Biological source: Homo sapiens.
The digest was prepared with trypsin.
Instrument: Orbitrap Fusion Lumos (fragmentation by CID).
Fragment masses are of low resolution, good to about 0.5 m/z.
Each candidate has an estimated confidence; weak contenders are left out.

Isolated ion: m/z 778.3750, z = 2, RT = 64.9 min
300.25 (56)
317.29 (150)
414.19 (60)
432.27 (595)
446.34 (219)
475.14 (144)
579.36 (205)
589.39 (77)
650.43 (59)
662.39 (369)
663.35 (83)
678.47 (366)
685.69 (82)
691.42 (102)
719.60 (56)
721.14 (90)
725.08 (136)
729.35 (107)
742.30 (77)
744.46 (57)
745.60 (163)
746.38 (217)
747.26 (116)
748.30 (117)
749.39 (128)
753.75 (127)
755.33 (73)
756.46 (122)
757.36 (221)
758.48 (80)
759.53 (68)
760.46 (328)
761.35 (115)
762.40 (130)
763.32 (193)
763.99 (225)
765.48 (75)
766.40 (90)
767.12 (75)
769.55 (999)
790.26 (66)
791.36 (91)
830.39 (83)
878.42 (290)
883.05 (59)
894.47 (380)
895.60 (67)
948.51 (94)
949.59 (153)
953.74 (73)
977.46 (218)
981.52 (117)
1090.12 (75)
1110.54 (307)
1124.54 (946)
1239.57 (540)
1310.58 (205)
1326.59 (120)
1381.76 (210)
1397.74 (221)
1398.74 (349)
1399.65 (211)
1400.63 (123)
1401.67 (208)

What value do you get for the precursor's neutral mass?
Applying (m/z − 1.00728) × 2 yields 1554.735 Da.

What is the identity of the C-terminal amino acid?
Arginine, written R.

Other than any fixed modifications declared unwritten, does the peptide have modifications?
Yes, it bears a TMT 6/10/11-plex tag on the N-terminus.

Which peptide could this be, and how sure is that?
(+229.16)-SDFVSESEEAAR
Certainty: very high

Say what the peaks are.
300.25 = y3-NH3 | 317.29 = y3 or b1 | 414.19 = b2-H2O | 432.27 = b2 | 446.34 = y4 | 579.36 = b3 | 650.43 = a4 | 662.39 = y6 | 663.35 = y6 isotope | 678.47 = b4 | 765.48 = b5 | 769.55 = p-H2O++ | 791.36 = y7 | 878.42 = y8 | 894.47 = b6 | 895.60 = b6 isotope | 977.46 = y9 | 981.52 = b7 | 1110.54 = b8 | 1124.54 = y10 | 1239.57 = y11 | 1310.58 = b10 | 1381.76 = b11

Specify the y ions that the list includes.
y4, y6, y7, y8, y9, y10 and y11.

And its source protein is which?
Telomerase protein component 1 (TEP1, Q99973), residues 1044 to 1055.

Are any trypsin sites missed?
Missed cleavages: none.